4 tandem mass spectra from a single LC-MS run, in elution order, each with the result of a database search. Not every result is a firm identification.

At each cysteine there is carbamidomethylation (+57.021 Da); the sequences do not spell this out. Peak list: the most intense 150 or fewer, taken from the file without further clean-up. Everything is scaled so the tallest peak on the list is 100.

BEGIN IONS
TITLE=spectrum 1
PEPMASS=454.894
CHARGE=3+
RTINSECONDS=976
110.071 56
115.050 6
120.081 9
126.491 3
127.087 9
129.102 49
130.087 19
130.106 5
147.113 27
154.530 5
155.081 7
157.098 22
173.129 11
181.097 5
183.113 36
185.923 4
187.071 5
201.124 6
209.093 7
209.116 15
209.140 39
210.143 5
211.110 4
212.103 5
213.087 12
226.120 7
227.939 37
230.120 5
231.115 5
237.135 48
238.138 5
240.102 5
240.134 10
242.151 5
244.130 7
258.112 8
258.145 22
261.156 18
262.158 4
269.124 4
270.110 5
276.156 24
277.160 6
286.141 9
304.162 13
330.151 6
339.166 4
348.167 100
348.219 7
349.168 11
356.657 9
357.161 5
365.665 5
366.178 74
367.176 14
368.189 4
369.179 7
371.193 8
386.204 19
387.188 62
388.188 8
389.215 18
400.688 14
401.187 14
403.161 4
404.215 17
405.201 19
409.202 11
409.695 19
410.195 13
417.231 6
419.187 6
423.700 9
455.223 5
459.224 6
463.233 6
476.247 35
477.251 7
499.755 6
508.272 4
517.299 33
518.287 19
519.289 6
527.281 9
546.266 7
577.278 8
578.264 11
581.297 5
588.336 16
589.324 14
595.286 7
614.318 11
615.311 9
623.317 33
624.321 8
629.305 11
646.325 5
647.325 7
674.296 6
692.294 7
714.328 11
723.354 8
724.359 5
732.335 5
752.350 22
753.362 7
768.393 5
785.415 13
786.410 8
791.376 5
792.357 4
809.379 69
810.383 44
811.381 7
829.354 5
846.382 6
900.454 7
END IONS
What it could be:
- HVEPNN(-nh3)TAIQEK [toss-up, 60%]
- HVEPN(-nh3)NTAIQEK [long shot, 10%]
- something unlisted [long shot, 30%]
Observed mass: 1361.660 Da
Fragment ions, assuming the first: 147.113 -> y1, 276.156 -> y2, 404.215 -> y3, 517.299 -> y4, 588.336 -> y5, 900.454 -> y8, 237.135 -> b2, 366.178 -> b3, 463.233 -> b4, 577.278 -> b5, 674.296 -> b6, 846.382 -> b8, 129.102 -> y1-H2O, 130.087 -> y1-NH3, 258.145 -> y2-H2O, 386.204 -> y3-H2O, 387.188 -> y3-NH3, 768.393 -> y7-H2O, 348.167 -> b3-H2O, 829.354 -> b8-NH3, 209.140 -> a2, 212.103 -> int PN, 242.151 -> int IQ, 270.110 -> int N(-nh3)TA, 371.193 -> int IQE, 110.071 -> imm. H, 130.106 -> y1-H2O iso1, 210.143 -> a2 iso1, 238.138 -> b2 iso1, 277.160 -> y2 iso1, 349.168 -> b3-H2O iso1, 388.188 -> y3-NH3 iso1

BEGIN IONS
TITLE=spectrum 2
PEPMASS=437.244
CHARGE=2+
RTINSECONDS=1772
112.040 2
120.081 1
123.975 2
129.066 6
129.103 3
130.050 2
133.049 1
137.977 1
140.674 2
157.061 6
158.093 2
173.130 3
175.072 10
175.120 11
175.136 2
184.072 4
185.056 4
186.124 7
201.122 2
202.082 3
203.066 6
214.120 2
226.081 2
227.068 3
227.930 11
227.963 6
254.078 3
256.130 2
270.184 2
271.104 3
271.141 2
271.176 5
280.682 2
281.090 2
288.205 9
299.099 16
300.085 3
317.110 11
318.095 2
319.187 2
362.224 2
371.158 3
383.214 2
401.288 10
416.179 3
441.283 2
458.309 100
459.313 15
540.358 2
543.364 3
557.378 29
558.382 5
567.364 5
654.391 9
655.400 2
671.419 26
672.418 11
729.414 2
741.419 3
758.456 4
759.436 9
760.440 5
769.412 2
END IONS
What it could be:
- N(deam)SNVGLIR [near certain, 98%]
Modifications: deamidation on N1; Share of listed intensity explained: 74%; Observed mass: 872.473 Da
Fragment ions: 175.120 -> y1, 288.205 -> y2, 401.288 -> y3, 458.309 -> y4, 557.378 -> y5, 671.419 -> y6, 758.456 -> y7, 203.066 -> b2, 317.110 -> b3, 416.179 -> b4, 158.093 -> y1-NH3, 271.176 -> y2-NH3, 441.283 -> y4-NH3, 654.391 -> y6-NH3, 185.056 -> b2-H2O, 299.099 -> b3-H2O, 300.085 -> b3-NH3, 175.072 -> a2, 184.072 -> int SN-H2O, 186.124 -> int NV-CO, 202.082 -> int SN, 214.120 -> int NV, 270.184 -> int VGL, 271.141 -> int NVG, 459.313 -> y4 iso1, 558.382 -> y5 iso1, 655.400 -> y6-NH3 iso1, 672.418 -> y6 iso1

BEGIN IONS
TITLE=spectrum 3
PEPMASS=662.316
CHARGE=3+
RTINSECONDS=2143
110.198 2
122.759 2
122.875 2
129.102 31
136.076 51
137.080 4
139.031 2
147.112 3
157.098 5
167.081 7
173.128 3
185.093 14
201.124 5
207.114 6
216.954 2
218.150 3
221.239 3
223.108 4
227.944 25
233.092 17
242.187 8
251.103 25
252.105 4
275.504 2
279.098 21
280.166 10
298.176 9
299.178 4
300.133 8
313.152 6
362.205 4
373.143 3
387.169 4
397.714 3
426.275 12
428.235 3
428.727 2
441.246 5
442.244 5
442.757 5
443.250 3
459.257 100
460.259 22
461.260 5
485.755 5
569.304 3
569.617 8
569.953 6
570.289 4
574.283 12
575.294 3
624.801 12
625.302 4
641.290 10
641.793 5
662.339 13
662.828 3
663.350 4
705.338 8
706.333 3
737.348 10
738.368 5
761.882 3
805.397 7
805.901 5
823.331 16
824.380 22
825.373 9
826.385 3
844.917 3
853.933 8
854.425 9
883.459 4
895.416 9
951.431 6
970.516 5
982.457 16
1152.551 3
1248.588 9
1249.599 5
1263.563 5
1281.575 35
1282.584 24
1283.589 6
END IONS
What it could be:
- YDPSLKPW(ox)SASYDPGSAK [likely, 70%]
- something unlisted [long shot, 30%]
Observed mass: 1983.926 Da
Fragment ions: 147.112 -> y1, 218.150 -> y2, 362.205 -> y4, 459.257 -> y5, 574.283 -> y6, 737.348 -> y7, 824.380 -> y8, 895.416 -> y9, 982.457 -> y10, 1281.575 -> y12, 641.290 -> y12++, 705.338 -> y13++, 761.882 -> y14++, 805.397 -> y15++, 853.933 -> y16++, 569.617 -> y16+++, 279.098 -> b2, 1248.588 -> b11, 624.801 -> b11++, 129.102 -> y1-H2O, 201.124 -> y2-NH3, 441.246 -> y5-H2O, 1263.563 -> y12-H2O, 844.917 -> y16-H2O++, 251.103 -> a2, 157.098 -> int PS-CO, 167.081 -> int PS-H2O, 185.093 -> int PS, 242.187 -> int LK, 280.166 -> int PSL-H2O, 298.176 -> int PSL, 300.133 -> int PW(ox), 313.152 -> int PGSA, 387.169 -> int PW(ox)S, 426.275 -> int PSLK, 136.076 -> imm. Y, 137.080 -> imm. Y iso1, 252.105 -> a2 iso1, 299.178 -> int PSL iso1, 460.259 -> y5 iso1, 461.260 -> y5 iso2, 569.953 -> y16+++ iso1, 570.289 -> y16+++ iso2, 625.302 -> b11++ iso1, 641.793 -> y12++ iso1, 805.901 -> y15++ iso1, 1249.599 -> b11 iso1, 1282.584 -> y12 iso1, 1283.589 -> y12 iso2

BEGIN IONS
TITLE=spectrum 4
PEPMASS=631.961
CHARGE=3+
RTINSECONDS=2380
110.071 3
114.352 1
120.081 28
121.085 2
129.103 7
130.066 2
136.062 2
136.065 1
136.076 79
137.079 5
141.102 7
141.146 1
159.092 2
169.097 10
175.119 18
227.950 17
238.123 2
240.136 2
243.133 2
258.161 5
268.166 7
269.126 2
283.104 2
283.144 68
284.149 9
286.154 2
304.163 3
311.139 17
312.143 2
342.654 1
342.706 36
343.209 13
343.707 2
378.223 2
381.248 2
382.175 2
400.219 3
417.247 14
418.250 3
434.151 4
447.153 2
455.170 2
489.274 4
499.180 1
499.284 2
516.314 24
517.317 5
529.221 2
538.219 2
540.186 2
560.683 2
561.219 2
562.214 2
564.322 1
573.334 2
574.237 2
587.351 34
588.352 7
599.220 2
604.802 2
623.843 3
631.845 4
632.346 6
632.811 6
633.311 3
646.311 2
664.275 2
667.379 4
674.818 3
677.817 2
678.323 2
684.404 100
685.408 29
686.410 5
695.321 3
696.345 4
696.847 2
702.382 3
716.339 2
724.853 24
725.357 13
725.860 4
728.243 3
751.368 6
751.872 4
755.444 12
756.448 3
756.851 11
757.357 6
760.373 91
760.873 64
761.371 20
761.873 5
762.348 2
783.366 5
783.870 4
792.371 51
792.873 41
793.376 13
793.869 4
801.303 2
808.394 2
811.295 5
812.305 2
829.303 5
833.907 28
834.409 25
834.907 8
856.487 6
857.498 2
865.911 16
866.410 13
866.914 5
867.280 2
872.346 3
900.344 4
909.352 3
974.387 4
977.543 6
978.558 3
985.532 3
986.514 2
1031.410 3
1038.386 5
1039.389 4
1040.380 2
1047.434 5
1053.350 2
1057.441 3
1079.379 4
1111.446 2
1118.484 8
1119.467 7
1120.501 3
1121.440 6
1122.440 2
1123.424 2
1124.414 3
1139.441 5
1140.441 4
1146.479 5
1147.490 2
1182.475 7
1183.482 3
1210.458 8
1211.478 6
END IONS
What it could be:
- YFAGTM(ox)AEETAPAVLER with a sodium ion in place of a proton (+21.982 Da) (unlocalised) [very likely, 90%]
Observed mass: 1892.861 Da
Fragment ions: 175.119 -> y1, 304.163 -> y2, 417.247 -> y3, 516.314 -> y4, 587.351 -> y5, 684.404 -> y6, 342.706 -> y6++, 755.444 -> y7, 378.223 -> y7++, 856.487 -> y8, 985.532 -> y9, 677.817 -> y12++, 756.851 -> y14++, 792.371 -> y15++, 865.911 -> y16++, 311.139 -> b2, 382.175 -> b3, 909.352 -> b8, 1038.386 -> b9, 1139.441 -> b10, 1210.458 -> b11, 286.154 -> y2-H2O, 400.219 -> y3-NH3, 499.284 -> y4-NH3, 667.379 -> y6-NH3, 724.853 -> y14-CH4SO++, 760.373 -> y15-CH4SO++, 783.366 -> y15-H2O++, 833.907 -> y16-CH4SO++, 974.387 -> b9-CH4SO, 1146.479 -> b11-CH4SO, 283.144 -> a2, 1111.446 -> a10, 1182.475 -> a11, 141.102 -> int AP-CO, 169.097 -> int AP, 240.136 -> int APA, 243.133 -> int LE, 268.166 -> int PAV, 381.248 -> int PAVL, 120.081 -> imm. F, 136.076 -> imm. Y, 121.085 -> imm. F iso1, 137.079 -> imm. Y iso1, 284.149 -> a2 iso1, 312.143 -> b2 iso1, 343.209 -> y6++ iso1, 418.250 -> y3 iso1, 517.317 -> y4 iso1, 588.352 -> y5 iso1, 678.323 -> y12++ iso1, 685.408 -> y6 iso1, 686.410 -> y6 iso2, 725.357 -> y14-CH4SO++ iso1, 725.860 -> y14-CH4SO++ iso2, 756.448 -> y7 iso1, 757.357 -> y14++ iso1, 760.873 -> y15-CH4SO++ iso1, 761.371 -> y15-CH4SO++ iso2, 761.873 -> y15-CH4SO++ iso3, 783.870 -> y15-H2O++ iso1, 792.873 -> y15++ iso1, 793.376 -> y15++ iso2, 834.409 -> y16-CH4SO++ iso1, 834.907 -> y16-CH4SO++ iso2, 857.498 -> y8 iso1, 866.410 -> y16++ iso1, 866.914 -> y16++ iso2, 1039.389 -> b9 iso1, 1140.441 -> b10 iso1, 1147.490 -> b11-CH4SO iso1, 1183.482 -> a11 iso1

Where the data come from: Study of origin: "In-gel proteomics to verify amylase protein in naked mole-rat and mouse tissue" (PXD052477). Species listed for the study: Mus musculus and Heterocephalus glaber. Conditions of this sample: extract: in-gel tryptic digest. Cleaved with trypsin. Instrument = Orbitrap Exploris 480; fragmentation = HCD.